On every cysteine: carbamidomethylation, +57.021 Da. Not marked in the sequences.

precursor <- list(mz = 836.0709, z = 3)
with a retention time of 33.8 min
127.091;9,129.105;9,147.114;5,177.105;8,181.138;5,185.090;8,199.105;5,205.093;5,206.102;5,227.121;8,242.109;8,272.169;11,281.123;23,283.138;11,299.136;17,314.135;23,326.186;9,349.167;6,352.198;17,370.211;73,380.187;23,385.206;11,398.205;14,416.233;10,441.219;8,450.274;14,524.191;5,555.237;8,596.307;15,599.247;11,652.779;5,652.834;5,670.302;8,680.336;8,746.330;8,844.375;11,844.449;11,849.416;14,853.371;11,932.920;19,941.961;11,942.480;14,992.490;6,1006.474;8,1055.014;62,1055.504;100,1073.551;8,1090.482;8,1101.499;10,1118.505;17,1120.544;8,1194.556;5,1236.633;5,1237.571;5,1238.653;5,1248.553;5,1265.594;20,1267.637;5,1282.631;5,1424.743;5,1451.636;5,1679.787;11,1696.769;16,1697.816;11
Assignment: GPSGVPESVPEGRHEFPCHGFVK (prob. 90%)
PTMs: only the fixed ones | Neutral mass: 2505.191 Da | Stretches of unproven order: G1-S3, S8-V9, P10-H14, E15-H19, G20-V22
Annotation:
127.091;9 [?],129.105;9 [?],147.114;5 [y1],177.105;8 [?],181.138;5 [?],185.090;8 [?],199.105;5 [?],205.093;5 [?],206.102;5 [?],227.121;8 [?],242.109;8 [b3],272.169;11 [?],281.123;23 [b4-H2O],283.138;11 [?],299.136;17 [b4],314.135;23 [internal PES],326.186;9 [?],349.167;6 [?],352.198;17 [?],370.211;73 [a5],380.187;23 [b5-H2O],385.206;11 [?],398.205;14 [b5],416.233;10 [?],441.219;8 [?],450.274;14 [y4],524.191;5 [?],555.237;8 [?],596.307;15 [?],599.247;11 [internal PCHGF],652.779;5 [?],652.834;5 [?],670.302;8 [?],680.336;8 [?],746.330;8 [?],844.375;11 [?],844.449;11 [?],849.416;14 [?],853.371;11 [?],932.920;19 [?],941.961;11 [y16++],942.480;14 [?],992.490;6 [?],1006.474;8 [y17++],1055.014;62 [y18++],1055.504;100 [?],1073.551;8 [?],1090.482;8 [?],1101.499;10 [?],1118.505;17 [?],1120.544;8 [y9],1194.556;5 [?],1236.633;5 [?],1237.571;5 [?],1238.653;5 [?],1248.553;5 [?],1265.594;20 [?],1267.637;5 [?],1282.631;5 [?],1424.743;5 [?],1451.636;5 [?],1679.787;11 [y14-NH3],1696.769;16 [y14],1697.816;11 [?]

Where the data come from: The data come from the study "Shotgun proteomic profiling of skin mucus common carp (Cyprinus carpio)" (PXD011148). Organism of origin: Cyprinus carpio. Experimental condition: material: skin mucus; treatment: non-exposed control; group: non-exposed control. The enzyme used for digestion was trypsin. The mass spectrometer was TripleTOF 5600.